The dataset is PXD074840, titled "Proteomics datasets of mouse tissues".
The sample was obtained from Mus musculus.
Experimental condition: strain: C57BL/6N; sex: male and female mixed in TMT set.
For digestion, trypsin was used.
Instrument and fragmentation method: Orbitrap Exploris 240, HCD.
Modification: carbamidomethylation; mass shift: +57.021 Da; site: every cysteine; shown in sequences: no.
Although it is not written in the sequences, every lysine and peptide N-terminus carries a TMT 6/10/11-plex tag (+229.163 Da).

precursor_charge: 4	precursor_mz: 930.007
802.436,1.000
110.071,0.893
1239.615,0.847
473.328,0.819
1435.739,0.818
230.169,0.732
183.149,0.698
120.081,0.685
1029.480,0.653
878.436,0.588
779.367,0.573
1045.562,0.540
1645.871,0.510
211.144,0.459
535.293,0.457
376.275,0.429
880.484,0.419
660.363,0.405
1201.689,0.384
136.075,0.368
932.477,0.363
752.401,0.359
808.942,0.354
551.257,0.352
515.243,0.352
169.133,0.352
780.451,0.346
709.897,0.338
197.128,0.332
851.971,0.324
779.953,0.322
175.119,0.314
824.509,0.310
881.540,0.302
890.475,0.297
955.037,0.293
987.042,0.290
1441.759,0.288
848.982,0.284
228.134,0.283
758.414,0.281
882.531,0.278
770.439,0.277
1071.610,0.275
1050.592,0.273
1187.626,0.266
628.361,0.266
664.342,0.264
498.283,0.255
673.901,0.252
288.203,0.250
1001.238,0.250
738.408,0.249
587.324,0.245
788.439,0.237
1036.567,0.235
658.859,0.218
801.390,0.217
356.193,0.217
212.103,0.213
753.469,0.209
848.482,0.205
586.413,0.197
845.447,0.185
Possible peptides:
* KYAHM(+15.99)VDVGQVGVNVPIPVPLPMFSFTGSR (good)
Mods: oxidation on M5
Molecular formula: C165[13C]8H272N40[15N]2O44S2
Calculated monoisotopic mass: 3715.9988 Da
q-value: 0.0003
Source protein: Methylmalonate-semialdehyde/malonate-semialdehyde dehydrogenase [acylating], mitochondrial (Aldh6a1, Q9EQ20)
Observed mass: 3715.999 Da
Fragment ions: immonium H = 110.071, immonium F = 120.081, immonium Y = 136.075, y1 = 175.119, intact tag = 230.169, y9(2+) = 515.243, b10(3+) = 535.293, b12(3+) = 587.324, b7(2+) = 660.363, b8(2+) = 709.897, b9(2+) = 738.408, y7 = 801.390, b10(2+) = 802.436, b11(2+) = 851.971, b12(2+) = 880.484, b14(2+) = 987.042, y9 = 1029.480, b15(2+) = 1036.567, y11 = 1239.615, y13 = 1435.739, y15 = 1645.871